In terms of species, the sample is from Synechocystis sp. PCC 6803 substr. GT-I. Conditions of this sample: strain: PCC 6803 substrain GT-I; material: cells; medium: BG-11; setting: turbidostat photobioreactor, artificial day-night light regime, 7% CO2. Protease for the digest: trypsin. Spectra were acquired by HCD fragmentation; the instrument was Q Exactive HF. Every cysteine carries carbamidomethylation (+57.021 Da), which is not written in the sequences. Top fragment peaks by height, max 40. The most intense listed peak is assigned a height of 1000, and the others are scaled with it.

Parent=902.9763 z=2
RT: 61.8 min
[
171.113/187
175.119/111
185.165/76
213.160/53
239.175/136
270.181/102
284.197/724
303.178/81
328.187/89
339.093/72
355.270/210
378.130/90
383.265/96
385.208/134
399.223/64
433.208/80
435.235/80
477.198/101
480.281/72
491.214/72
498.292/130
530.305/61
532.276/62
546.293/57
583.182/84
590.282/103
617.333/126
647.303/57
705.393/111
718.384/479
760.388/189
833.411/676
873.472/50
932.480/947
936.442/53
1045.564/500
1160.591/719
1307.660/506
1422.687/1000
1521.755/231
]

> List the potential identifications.
IGLVDFDIVDTSNLQR (very strong, 99%)

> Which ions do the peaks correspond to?
171.113 (b2); 175.119 (y1); 185.165 (int LV-CO); 213.160 (int LV); 270.181 (int GLV); 284.197 (b3); 303.178 (y2); 328.187 (int LVD); 355.270 (a4); 378.130 (int DFD); 383.265 (b4); 385.208 (int GLVD); 477.198 (int VDFD); 480.281 (b5-H2O); 491.214 (int DFDI); 498.292 (b5); 530.305 (y4); 617.333 (y5); 718.384 (y6); 760.388 (b7); 833.411 (y7); 873.472 (b8); 932.480 (y8); 1045.564 (y9); 1160.591 (y10); 1307.660 (y11); 1422.687 (y12); 1521.755 (y13)

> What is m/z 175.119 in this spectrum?
m/z 175.119: y1, the last residue (R), charge 1+.

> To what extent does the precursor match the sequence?
Against the calculated m/z of 902.9756, the error is +0.8 ppm.